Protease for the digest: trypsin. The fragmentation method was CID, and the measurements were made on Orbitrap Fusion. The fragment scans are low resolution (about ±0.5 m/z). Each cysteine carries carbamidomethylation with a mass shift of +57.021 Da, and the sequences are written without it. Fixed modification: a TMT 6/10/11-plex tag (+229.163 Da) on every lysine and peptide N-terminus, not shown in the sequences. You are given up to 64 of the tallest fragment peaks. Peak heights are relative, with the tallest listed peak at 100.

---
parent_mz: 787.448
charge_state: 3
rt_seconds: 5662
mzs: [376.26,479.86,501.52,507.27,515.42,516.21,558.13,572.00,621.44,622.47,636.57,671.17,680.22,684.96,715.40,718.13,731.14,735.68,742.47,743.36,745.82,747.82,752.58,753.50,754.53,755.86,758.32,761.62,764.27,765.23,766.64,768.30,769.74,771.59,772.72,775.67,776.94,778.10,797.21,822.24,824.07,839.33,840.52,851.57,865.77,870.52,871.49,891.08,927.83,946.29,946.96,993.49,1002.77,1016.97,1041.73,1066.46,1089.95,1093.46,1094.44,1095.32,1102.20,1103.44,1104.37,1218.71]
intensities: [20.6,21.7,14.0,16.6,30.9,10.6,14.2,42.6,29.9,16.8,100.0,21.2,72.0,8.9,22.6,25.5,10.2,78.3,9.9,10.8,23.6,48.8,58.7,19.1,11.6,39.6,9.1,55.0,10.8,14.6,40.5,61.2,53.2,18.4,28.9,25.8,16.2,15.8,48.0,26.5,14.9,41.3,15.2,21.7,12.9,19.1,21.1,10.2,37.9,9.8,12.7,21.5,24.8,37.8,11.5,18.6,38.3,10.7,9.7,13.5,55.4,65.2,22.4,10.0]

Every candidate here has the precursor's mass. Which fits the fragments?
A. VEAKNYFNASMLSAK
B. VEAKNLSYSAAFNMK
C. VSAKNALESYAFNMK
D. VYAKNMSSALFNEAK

C, i.e. VSAKNALESYAFNMK. Per candidate, the matched b and y ions number 5 for A, 11 for B, 20 for C and 3 for D.

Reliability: almost certain
What each peak is: 376.26 is y1, 479.86 is b5²⁺, 507.27 is y2, 515.42 is b6²⁺, 572.00 is b7²⁺, 621.44 is y3, 636.57 is b8²⁺, 671.17 is b9-H2O²⁺, 680.22 is b9²⁺, 761.62 is b10²⁺, 768.30 is y4, 797.21 is b11²⁺, 839.33 is y5, 840.52 is y5+i, 870.52 is b12²⁺, 927.83 is b13²⁺, 993.49 is b14²⁺, 1002.77 is y6, 1016.97 is y14²⁺, 1218.71 is y8